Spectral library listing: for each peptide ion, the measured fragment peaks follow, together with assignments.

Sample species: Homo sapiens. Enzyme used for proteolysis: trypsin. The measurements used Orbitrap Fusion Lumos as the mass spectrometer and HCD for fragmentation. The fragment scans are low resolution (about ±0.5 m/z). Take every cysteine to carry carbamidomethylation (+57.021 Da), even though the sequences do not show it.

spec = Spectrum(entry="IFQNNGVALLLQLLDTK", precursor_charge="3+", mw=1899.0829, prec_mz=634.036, x=[157.00, 199.15, 227.14, 233.19, 242.13, 248.10, 261.21, 309.28, 337.59, 355.16, 363.16, 364.10, 387.13, 397.22, 416.08, 422.55, 458.25, 459.34, 468.36, 470.10, 476.30, 479.19, 535.58, 536.69, 552.32, 571.45, 572.32, 583.18, 589.33, 615.82, 656.21, 657.33, 674.34, 680.39, 682.59, 699.30, 700.39, 701.38, 717.35, 718.38, 745.48, 756.34, 773.41, 774.48, 795.43, 799.41, 827.42, 828.37, 830.49, 831.57, 844.40, 845.53, 926.49, 940.53, 943.64, 944.74, 957.66, 958.60, 1053.57, 1056.70, 1057.58, 1070.61, 1127.80, 1128.68], I=[151, 117, 108, 220, 149, 383, 67, 133, 92, 249, 325, 74, 80, 77, 111, 128, 96, 98, 163, 68, 213, 149, 156, 99, 74, 106, 95, 84, 338, 218, 98, 129, 220, 77, 80, 90, 400, 92, 372, 80, 72, 146, 180, 99, 70, 70, 360, 70, 999, 330, 384, 178, 137, 178, 330, 130, 291, 158, 81, 173, 88, 185, 307, 68], assignment=["", "", "", "a2", "", "y2", "b2", "", "", "", "y3", "y3 isotope", "", "", "", "", "y4-18", "", "", "", "y4", "b9(2+)", "", "", "", "y5-18", "", "", "y5", "", "", "b6-17", "b6", "", "", "", "y6-17", "y6-17 isotope", "y6", "y6 isotope", "a7", "b7-17 or y14(2+)", "b7", "b7 isotope", "", "", "b15(2+)", "", "y7", "y7 isotope", "b8", "b8 isotope", "", "b9-17", "y8", "y8 isotope", "b9", "b9 isotope", "b10-17", "y9", "y9 isotope", "b10", "y10", "y10 isotope"])
Reliability: 0.99

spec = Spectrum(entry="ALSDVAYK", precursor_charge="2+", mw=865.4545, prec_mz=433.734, x=[110.15, 120.20, 129.23, 130.12, 132.13, 136.15, 141.13, 147.13, 157.16, 158.20, 159.14, 169.09, 170.09, 171.09, 175.15, 185.21, 186.18, 201.15, 203.13, 212.17, 234.19, 235.19, 253.19, 257.21, 270.17, 274.14, 286.15, 292.17, 302.18, 303.25, 310.23, 311.21, 314.13, 345.26, 373.20, 374.21, 381.33, 382.25, 389.28, 393.31, 407.27, 416.29, 417.15, 480.33, 481.33, 491.24, 508.29, 533.34, 536.27, 554.14, 583.32, 593.27, 595.32, 611.32, 616.38, 619.38, 654.32, 664.41, 680.40, 681.51, 682.39, 683.39, 692.34, 795.52], I=[80, 48, 223, 113, 42, 82, 80, 236, 999, 85, 113, 36, 111, 90, 67, 216, 100, 40, 37, 89, 48, 157, 41, 33, 134, 47, 48, 40, 184, 60, 330, 44, 33, 33, 253, 41, 224, 35, 110, 41, 46, 41, 40, 192, 49, 36, 50, 37, 57, 46, 42, 96, 90, 252, 51, 43, 42, 42, 40, 49, 671, 229, 44, 40], assignment=["", "", "y1-18", "", "", "imm(Y)", "", "y1", "a2", "", "", "", "", "", "", "b2", "", "", "", "", "", "", "", "", "", "", "", "y2-18", "", "", "y2", "", "", "", "", "", "y3", "y3 isotope", "y7-18(2+)", "", "", "", "", "y4", "y4 isotope", "", "", "", "", "", "", "", "y5", "", "", "", "", "y6-18", "", "", "y6", "y6 isotope", "", "y7"])
Reliability: 0.99